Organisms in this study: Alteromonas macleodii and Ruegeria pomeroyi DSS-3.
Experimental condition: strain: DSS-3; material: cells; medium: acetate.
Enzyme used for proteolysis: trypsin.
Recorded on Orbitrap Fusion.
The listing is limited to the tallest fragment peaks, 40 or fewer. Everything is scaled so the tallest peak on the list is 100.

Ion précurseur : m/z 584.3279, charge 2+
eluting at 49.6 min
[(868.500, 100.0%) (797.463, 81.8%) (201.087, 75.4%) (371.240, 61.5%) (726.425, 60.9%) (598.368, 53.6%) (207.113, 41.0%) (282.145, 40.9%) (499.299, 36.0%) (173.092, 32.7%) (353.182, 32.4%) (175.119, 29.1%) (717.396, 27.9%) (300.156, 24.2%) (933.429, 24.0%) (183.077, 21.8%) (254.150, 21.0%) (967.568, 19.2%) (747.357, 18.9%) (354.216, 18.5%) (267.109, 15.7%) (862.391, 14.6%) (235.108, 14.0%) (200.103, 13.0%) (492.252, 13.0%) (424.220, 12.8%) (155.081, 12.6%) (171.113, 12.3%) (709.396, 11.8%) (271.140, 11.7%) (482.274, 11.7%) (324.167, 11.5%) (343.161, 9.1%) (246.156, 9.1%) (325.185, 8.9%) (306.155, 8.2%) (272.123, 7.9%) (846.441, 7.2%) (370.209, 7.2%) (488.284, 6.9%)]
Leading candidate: EAVAAQVQPVR, 99%
Molecular formula: C50H86N16O16
Monoisotopic mass: 1166.6408 Da
Matched intensity: 75%
Observed mass: 1166.641 Da
Stretches of unproven order: E1-A2, P9-V10
Peak assignments:
| m/z | ion |
|---|---|
| 171.113 | internal AV |
| 173.092 | a2 |
| 175.119 | y1 |
| 183.077 | b2-H2O |
| 200.103 | internal AQ |
| 201.087 | b2 |
| 271.140 | internal AAQ |
| 282.145 | b3-H2O |
| 300.156 | b3 |
| 325.185 | internal VQP |
| 353.182 | b4-H2O |
| 354.216 | y3-NH3 |
| 370.209 | internal VAAQ |
| 371.240 | y3 |
| 424.220 | b5-H2O |
| 482.274 | y4-NH3 |
| 499.299 | y4 |
| 598.368 | y5 |
| 709.396 | y6-NH3 |
| 726.425 | y6 |
| 797.463 | y7 |
| 868.500 | y8 |
| 967.568 | y9 |